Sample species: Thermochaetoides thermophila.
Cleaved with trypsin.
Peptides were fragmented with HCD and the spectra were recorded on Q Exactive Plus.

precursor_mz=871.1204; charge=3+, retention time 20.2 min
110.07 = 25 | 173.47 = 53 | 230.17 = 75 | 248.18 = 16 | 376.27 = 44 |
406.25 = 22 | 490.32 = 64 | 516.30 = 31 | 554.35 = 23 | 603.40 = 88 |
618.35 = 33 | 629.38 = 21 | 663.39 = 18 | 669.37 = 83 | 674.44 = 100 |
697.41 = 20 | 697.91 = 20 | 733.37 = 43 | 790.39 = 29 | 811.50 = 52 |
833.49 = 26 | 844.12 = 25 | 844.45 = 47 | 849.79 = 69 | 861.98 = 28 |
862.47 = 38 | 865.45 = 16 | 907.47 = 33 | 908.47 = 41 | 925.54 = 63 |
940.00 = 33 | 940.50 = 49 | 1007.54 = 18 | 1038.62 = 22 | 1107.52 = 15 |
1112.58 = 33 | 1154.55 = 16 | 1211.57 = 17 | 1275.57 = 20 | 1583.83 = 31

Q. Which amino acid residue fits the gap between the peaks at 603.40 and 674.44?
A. Difference 71.04, in line with alanine (A) (residue mass 71.04).

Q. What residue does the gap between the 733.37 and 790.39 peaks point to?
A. The step is 57.02; glycine (G) has residue mass 57.02 and matches it.

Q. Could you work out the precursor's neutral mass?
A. Computed: 2610.339 Da. Method: (m/z − 1.00728) × 3.

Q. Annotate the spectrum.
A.
- imm(H), 110.07
- intact tag, 230.17
- y1, 376.27
- y5(2+), 406.25
- y2, 490.32
- b3-CH4SO, 554.35
- y3, 603.40
- b3, 618.35
- b4-CH4SO, 669.37
- y4, 674.44
- y11(2+), 697.41
- y11(2+) 13C, 697.91
- b4, 733.37
- b5, 790.39
- y5, 811.50
- parent-CH4SO(3+), 849.79
- parent-NH3(3+), 865.45
- y6, 925.54
- y16(2+), 940.00
- y16(2+) 13C, 940.50
- y7, 1038.62
- b9-CH4SO, 1154.55
- b10-CH4SO, 1211.57
- b10, 1275.57

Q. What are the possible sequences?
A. (tmt)-M(ox)LQN(deam)GPSEDGVAQINHAINK(tmt)
Chance of being right: 0.99

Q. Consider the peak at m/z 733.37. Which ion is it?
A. Peak at m/z 733.37, assigned b4: the first 4 residues (MLQN), charge 1+.

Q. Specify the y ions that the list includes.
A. y1, y2, y3, y4, y5, y6, y7, y11 and y16.

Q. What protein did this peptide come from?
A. General negative regulator of transcription subunit 1 (CTHT_0042750, G0SAL9, Chaetomium thermophilum), residues 2006 to 2025.